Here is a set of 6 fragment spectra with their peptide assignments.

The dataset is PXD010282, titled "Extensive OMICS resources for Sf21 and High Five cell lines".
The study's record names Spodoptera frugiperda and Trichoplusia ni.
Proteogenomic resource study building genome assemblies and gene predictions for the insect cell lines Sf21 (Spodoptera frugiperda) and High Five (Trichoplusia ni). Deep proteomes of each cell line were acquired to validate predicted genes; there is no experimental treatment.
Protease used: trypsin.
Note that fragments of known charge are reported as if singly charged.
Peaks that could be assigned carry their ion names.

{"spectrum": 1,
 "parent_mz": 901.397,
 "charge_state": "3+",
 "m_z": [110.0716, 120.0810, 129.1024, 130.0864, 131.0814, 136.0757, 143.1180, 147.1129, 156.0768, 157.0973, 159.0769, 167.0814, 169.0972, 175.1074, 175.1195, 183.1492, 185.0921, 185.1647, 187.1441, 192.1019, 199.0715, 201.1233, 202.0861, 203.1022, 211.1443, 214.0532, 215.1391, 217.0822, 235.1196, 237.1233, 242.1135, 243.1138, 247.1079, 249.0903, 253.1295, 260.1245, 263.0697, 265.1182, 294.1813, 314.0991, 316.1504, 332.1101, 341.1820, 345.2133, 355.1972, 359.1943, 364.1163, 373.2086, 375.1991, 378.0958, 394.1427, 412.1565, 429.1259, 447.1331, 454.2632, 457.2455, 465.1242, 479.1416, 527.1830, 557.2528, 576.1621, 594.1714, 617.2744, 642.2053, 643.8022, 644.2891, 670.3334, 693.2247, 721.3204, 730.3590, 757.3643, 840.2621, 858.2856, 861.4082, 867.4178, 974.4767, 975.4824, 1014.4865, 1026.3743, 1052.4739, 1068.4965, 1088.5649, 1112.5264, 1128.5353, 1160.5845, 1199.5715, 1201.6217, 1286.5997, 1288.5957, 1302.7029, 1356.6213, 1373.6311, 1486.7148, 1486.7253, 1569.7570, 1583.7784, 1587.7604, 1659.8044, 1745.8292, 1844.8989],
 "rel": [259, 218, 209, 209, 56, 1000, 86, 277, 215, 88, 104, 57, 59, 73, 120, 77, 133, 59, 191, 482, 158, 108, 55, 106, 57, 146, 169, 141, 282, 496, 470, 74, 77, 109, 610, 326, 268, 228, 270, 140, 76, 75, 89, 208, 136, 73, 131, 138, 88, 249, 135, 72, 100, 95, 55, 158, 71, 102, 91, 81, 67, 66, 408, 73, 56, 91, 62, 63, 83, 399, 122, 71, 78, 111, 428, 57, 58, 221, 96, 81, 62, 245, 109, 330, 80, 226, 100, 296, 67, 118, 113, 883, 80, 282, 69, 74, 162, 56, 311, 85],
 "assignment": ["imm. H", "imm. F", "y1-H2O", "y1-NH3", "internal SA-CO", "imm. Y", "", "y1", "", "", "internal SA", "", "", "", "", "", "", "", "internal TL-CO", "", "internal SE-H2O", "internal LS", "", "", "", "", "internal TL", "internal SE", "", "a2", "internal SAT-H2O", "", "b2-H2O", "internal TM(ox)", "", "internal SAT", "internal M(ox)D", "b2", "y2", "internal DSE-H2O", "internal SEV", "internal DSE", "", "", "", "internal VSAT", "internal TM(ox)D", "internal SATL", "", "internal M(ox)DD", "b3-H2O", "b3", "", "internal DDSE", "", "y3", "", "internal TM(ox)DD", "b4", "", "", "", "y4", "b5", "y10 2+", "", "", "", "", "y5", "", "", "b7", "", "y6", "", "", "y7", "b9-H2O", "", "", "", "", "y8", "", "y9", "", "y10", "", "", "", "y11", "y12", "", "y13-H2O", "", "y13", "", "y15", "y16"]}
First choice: YTM(ox)DDSEVSATLSSANFHLC(cam)YFK
P(correct): 0.99
Alternative assignments: none found
Backbone bonds with an ion: 19 of 22
Protein match: Mitochondrial import receptor subunit TOM40 homolog 1 (LOC118280699, A0A2H1WBQ1)
Order not shown by the fragments: Y1-T2, S6-E7, S9-A10

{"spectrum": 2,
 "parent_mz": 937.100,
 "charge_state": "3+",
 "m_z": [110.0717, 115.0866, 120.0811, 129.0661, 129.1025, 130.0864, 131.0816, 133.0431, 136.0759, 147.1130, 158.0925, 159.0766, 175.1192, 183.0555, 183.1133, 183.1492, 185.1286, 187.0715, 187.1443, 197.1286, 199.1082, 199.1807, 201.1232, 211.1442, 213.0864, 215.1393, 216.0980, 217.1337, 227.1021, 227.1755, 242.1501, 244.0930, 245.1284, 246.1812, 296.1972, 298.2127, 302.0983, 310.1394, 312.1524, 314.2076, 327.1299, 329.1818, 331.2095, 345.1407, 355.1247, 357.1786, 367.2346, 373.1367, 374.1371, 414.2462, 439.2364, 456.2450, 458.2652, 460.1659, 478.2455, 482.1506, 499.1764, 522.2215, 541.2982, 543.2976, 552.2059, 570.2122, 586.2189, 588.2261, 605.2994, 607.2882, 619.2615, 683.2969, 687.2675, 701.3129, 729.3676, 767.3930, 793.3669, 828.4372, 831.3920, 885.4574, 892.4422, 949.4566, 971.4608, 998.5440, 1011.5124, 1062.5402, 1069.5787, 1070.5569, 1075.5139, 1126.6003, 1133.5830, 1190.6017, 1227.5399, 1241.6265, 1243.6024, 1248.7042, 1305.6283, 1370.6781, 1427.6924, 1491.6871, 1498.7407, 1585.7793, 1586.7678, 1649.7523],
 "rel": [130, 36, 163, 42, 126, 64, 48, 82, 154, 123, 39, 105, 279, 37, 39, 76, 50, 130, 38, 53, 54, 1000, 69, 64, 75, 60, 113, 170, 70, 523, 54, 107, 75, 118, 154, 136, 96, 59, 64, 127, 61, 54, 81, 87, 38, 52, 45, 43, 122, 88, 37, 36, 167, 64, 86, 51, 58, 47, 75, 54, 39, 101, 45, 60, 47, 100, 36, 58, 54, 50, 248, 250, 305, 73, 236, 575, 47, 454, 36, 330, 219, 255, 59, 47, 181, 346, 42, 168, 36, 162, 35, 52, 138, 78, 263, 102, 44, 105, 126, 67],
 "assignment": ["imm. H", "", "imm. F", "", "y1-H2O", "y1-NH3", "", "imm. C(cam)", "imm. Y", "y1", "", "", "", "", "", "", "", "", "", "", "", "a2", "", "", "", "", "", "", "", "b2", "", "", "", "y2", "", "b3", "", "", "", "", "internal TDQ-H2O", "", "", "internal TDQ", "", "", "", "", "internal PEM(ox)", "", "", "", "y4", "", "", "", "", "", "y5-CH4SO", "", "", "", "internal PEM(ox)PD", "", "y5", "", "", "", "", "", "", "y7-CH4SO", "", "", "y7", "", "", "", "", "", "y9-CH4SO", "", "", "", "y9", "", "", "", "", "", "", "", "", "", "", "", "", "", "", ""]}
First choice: LLAAYDEHFGTDQC(cam)IPFPEM(ox)PDVK
P(correct): 0.90
Alternative assignments: none found
Backbone bonds with an ion: 8 of 23
Protein match: Uncharacterized protein LOC118281166 (LOC118281166, A0A9R0E043)
Order not shown by the fragments: A4-I15, P16-F17, P18-E19, P21-D22

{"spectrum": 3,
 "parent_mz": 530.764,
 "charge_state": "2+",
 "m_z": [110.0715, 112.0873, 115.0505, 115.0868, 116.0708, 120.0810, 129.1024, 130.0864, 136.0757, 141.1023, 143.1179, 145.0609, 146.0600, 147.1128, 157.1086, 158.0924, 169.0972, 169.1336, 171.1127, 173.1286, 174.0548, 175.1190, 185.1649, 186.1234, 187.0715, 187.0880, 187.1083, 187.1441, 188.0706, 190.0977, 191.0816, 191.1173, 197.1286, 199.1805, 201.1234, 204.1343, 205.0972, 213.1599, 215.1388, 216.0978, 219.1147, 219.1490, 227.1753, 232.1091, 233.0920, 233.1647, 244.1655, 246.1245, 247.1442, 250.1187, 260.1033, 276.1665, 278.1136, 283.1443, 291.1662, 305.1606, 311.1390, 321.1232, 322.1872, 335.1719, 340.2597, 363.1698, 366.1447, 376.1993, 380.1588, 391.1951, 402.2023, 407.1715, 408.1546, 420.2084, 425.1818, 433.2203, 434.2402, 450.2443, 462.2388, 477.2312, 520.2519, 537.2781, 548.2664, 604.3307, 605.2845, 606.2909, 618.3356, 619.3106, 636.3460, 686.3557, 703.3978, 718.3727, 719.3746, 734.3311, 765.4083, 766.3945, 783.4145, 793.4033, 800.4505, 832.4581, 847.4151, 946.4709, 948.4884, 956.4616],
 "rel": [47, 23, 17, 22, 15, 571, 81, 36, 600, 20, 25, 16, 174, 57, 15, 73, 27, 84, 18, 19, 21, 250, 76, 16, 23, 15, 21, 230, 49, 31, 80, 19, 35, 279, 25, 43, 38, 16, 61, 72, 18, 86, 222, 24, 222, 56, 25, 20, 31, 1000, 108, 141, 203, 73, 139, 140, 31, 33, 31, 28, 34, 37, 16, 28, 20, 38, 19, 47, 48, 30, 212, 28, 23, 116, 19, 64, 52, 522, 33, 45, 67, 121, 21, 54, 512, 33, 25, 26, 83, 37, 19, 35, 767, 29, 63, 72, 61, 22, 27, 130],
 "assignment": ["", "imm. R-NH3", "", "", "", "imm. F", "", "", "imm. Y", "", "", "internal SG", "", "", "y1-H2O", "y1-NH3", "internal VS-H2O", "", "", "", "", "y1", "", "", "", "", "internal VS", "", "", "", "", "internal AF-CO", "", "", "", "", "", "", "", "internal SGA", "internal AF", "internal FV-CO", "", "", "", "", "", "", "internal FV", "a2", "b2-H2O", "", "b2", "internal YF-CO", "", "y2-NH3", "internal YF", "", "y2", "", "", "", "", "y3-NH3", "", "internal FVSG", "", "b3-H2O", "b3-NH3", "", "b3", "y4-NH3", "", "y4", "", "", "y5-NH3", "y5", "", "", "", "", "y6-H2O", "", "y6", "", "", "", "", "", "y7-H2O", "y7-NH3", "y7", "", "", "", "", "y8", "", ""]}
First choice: NYFVSGAFR
P(correct): 0.99
Alternative assignments: none found
Backbone bonds with an ion: 7 of 8
Order not shown by the fragments: G6-A7

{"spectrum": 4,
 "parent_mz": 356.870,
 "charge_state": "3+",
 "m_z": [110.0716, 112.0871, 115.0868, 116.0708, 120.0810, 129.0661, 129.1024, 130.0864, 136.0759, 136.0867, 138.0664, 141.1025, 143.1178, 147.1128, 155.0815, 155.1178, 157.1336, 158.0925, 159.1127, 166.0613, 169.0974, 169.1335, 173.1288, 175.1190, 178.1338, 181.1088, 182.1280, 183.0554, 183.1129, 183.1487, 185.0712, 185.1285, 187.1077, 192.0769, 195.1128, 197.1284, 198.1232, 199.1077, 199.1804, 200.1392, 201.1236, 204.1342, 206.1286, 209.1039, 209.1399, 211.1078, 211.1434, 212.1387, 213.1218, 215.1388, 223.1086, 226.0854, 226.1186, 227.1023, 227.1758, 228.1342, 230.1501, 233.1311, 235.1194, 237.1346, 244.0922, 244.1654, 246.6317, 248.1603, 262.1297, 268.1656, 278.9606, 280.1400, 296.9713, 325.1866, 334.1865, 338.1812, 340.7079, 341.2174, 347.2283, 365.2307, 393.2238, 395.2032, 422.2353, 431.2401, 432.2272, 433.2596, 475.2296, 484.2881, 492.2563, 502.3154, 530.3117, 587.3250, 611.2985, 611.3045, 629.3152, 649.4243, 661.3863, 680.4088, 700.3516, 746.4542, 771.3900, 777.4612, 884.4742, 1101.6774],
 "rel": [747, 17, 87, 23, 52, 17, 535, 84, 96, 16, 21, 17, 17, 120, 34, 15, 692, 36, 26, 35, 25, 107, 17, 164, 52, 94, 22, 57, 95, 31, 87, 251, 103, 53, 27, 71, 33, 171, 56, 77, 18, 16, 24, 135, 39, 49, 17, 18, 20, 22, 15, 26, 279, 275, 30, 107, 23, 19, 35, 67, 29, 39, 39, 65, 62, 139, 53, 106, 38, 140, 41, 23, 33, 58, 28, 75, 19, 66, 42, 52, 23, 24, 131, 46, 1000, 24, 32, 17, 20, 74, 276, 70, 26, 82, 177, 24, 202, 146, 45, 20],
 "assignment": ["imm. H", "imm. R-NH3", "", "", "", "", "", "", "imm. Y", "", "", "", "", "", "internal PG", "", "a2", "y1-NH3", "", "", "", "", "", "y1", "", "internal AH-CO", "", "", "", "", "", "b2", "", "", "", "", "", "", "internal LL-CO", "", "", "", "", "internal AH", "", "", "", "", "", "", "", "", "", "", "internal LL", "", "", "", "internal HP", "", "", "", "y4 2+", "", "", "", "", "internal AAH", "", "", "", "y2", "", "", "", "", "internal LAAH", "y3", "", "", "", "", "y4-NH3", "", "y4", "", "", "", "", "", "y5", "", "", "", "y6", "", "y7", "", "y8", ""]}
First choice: ALLAAHPGYR
P(correct): 0.99
Alternative assignments: none found
Backbone bonds with an ion: 8 of 9
Order not shown by the fragments: A1-L2

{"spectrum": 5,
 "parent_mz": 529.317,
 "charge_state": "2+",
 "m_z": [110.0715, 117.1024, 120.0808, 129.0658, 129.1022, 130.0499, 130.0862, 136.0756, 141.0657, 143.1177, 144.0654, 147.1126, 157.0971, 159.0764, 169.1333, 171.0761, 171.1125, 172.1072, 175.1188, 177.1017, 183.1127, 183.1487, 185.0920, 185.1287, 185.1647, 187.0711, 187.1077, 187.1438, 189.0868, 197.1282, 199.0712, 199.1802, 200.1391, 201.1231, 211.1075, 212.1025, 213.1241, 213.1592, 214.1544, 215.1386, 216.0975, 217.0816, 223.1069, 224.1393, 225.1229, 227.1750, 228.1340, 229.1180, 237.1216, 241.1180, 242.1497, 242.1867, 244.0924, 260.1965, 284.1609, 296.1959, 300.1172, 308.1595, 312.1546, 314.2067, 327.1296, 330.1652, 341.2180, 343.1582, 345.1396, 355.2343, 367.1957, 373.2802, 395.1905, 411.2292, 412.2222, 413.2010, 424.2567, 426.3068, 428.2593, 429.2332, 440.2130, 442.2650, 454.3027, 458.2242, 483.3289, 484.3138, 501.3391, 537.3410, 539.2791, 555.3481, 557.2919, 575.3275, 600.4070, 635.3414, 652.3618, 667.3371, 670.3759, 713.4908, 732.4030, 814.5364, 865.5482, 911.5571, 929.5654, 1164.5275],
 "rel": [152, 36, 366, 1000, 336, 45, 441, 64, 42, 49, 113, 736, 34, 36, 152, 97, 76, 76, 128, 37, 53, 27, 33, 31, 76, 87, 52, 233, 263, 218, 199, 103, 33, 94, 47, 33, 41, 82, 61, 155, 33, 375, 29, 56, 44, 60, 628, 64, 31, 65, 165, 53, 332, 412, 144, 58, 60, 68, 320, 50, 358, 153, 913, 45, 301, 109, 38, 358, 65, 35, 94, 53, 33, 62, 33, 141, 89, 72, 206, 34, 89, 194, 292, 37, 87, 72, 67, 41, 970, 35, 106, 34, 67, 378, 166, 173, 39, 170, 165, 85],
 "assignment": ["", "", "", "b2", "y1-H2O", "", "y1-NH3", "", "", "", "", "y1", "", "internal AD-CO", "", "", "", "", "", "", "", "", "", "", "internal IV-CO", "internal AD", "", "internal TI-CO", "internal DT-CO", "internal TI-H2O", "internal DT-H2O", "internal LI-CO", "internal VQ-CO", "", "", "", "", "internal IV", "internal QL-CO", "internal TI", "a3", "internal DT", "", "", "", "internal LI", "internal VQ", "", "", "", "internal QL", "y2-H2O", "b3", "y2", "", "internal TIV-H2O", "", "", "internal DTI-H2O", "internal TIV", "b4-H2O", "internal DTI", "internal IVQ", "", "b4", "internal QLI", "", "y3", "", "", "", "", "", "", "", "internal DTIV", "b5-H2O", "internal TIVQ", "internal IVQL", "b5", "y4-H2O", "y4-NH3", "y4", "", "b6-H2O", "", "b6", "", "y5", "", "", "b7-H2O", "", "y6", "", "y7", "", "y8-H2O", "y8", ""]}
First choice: GADTIVQLIK
P(correct): 0.99
Alternative assignments: none found
Backbone bonds with an ion: 8 of 9
Order not shown by the fragments: G1-A2

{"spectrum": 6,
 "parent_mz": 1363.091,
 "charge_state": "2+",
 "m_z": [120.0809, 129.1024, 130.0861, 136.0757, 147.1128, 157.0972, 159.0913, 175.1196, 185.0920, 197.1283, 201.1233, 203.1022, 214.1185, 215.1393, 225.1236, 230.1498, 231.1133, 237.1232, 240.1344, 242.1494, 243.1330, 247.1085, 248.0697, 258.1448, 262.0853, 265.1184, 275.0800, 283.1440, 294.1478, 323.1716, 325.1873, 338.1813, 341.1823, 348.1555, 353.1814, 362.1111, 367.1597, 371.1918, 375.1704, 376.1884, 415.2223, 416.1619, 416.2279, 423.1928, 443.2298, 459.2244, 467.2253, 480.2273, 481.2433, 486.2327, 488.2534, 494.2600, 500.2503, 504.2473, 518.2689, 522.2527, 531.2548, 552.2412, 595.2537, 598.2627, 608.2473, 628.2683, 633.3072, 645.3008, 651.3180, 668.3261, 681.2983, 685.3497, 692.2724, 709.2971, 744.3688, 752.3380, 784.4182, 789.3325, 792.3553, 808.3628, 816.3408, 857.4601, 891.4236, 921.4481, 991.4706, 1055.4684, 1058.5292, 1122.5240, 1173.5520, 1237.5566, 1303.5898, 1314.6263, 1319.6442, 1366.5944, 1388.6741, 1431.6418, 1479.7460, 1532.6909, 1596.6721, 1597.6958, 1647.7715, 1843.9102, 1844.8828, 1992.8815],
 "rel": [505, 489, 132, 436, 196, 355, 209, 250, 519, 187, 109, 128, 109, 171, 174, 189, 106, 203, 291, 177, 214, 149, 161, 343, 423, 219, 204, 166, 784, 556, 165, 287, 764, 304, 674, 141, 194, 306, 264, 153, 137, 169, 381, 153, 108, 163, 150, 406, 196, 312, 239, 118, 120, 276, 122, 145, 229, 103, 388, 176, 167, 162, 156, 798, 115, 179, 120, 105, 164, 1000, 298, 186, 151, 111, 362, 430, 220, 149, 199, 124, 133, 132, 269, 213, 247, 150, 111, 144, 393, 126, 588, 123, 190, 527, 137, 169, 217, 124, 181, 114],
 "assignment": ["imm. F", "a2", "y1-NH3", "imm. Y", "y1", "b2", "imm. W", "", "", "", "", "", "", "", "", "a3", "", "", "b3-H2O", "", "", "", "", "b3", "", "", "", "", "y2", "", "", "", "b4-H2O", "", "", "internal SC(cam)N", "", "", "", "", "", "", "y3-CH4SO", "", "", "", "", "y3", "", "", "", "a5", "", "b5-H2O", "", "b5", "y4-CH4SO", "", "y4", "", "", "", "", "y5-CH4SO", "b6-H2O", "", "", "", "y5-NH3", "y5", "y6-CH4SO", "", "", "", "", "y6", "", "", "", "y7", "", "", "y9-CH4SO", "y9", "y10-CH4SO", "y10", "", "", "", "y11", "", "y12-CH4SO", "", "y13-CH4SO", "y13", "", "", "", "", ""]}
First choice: GVTTYFSC(cam)NVTEEDSNLVNDWM(ox)K
P(correct): 0.99
Alternative assignments: none found
Backbone bonds with an ion: 14 of 22
Order not shown by the fragments: G1-V2, T4-Y5, F6-V10, T11-E12, S15-N16